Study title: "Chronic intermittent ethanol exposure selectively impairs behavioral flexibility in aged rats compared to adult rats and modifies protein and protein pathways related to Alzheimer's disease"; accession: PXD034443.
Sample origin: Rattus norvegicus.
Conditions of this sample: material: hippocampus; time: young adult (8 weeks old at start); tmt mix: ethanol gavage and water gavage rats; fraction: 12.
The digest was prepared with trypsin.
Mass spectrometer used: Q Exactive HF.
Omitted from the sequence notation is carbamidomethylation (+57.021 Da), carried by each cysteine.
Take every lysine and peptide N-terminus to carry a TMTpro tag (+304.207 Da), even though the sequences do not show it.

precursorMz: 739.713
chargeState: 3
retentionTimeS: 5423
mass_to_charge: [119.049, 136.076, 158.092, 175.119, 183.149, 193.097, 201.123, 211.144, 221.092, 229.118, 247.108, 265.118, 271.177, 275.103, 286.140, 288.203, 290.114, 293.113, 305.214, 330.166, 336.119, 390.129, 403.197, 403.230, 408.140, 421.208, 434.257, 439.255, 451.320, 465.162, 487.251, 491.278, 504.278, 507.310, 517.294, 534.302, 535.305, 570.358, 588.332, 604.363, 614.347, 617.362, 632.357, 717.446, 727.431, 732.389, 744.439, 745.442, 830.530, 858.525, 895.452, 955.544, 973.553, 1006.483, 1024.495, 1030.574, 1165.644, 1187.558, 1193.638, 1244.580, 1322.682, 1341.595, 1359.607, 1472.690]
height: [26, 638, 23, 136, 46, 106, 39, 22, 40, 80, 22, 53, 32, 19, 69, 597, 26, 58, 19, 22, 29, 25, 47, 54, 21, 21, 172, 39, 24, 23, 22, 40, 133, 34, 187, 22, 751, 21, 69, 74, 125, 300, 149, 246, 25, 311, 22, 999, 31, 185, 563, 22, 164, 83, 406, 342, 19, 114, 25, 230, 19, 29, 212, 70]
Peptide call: ETPILDGYEYDITDLR (99%)
Calculated mass: 2216.1173 Da | Taxon: Rattus norvegicus | Precursor neutral mass: 2216.117 Da
Labelled peaks:
ion	m/z
y1	175.119
y2	288.203
y3	403.230
y4	504.278
y5	617.362
y6	732.389
y7	895.452
y8	1024.495
y9	1187.558
y10	1244.580
y11	1359.607
y12	1472.690
b1	434.257
b2	535.305
b3	632.357
b4	745.442
b5	858.525
b6	973.553
b7	1030.574
b8	1193.638
b9	1322.682
y1-NH3	158.092
y2-NH3	271.177
y4-NH3	487.251
y8-H2O	1006.483
y11-H2O	1341.595
b2-H2O	517.294
b3-H2O	614.347
b4-H2O	727.431
b6-H2O	955.544
a2	507.310
a3	604.363
a4	717.446
a5	830.530
a8	1165.644
int(PI-CO)	183.149
int(GY-CO)	193.097
int(LD-CO)	201.123
int(PI)	211.144
int(GY)	221.092
int(LD)	229.118
int(YE-CO)	265.118
int(YE-H2O)	275.103
int(LDG)	286.140
int(YE)	293.113
int(DIT)	330.166
int(DGY)	336.119
int(EYD-H2O)	390.129
int(EYD)	408.140
int(PILD)	439.255
int(DGYE)	465.162
immonium Y	136.076
cleaved tag	305.214